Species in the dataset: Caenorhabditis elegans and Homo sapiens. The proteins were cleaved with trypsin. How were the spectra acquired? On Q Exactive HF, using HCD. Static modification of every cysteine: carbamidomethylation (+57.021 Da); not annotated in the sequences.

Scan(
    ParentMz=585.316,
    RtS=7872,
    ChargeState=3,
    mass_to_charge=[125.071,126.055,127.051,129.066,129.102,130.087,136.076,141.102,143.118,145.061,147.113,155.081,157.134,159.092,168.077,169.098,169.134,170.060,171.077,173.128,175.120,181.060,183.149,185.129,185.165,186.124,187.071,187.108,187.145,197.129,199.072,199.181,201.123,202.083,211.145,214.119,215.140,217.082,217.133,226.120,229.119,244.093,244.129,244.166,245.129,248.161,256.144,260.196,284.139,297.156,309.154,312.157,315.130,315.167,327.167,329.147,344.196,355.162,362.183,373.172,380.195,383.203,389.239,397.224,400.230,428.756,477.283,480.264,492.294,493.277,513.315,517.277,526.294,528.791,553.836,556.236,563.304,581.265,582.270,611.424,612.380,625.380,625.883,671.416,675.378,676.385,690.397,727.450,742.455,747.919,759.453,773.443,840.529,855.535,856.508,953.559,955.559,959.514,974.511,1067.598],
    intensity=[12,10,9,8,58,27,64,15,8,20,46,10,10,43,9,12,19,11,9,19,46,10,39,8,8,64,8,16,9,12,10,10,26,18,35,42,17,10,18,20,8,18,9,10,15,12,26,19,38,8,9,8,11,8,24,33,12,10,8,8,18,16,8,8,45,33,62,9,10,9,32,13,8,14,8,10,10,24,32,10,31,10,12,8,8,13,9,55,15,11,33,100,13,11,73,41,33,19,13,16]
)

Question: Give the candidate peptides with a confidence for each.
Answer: ESGVNSINPPFVLPQR - very strong

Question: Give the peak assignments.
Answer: 175.120 [y1]; 199.072 [b2-H2O]; 217.082 [b2]; 226.120 [internal SGV-H2O]; 244.129 [internal SGV]; 297.156 [internal NSI-H2O]; 309.154 [internal NPP]; 315.167 [internal NSI]; 344.196 [internal PFV]; 355.162 [b4-H2O]; 373.172 [b4]; 383.203 [y3-NH3]; 400.230 [y3]; 428.756 [y7++]; 477.283 [y8++]; 513.315 [y4]; 556.236 [b6-H2O]; 612.380 [y5]; 759.453 [y6]; 856.508 [y7]; 953.559 [y8]; 1067.598 [y9]

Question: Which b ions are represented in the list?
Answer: b2 and b4.

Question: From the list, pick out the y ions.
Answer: y1, y3, y4, y5, y6, y7, y8 and y9.